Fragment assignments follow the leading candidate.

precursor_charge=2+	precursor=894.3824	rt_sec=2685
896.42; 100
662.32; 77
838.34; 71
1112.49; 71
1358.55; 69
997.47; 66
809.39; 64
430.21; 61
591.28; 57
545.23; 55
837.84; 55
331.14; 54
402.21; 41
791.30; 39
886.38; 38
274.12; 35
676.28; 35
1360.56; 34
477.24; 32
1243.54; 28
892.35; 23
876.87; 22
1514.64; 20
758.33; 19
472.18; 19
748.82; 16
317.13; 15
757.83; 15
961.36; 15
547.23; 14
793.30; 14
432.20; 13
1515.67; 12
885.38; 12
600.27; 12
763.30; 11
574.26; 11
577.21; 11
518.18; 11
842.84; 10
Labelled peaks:
477.24 → y4
591.28 → y5
662.32 → y6
809.39 → y7
896.42 → y8
997.47 → y9
1112.49 → y10
1243.54 → y11
1358.55 → y12
1514.64 → y14
757.83 → y14(2+)
837.84 → y15(2+)
274.12 → b2
331.14 → b3
430.21 → b4
545.23 → b5
676.28 → b6
791.30 → b7
892.35 → b8
574.26 → y5-NH3
748.82 → y14-H2O(2+)
961.36 → b9-H2O
402.21 → a4
763.30 → a7
885.38 → precursor-H2O(2+)
758.33 → y14(2+) M+1
838.34 → y15(2+) M+1
Peptide call: LC[Carbamidomethyl]GVDMDTSFANC[Carbamidomethyl]GLK - 99%
Precursor error: -10.4 ppm | Cleavages seen: 12 of 15 | Neutral mass: 1786.750 Da

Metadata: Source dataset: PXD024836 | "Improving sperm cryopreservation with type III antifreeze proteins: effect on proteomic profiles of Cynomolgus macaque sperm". Sample details: organism: Macaca fascicularis; material: sperm. Proteins were proteolysed with trypsin. The experiment used timsTOF Pro as its mass spectrometer.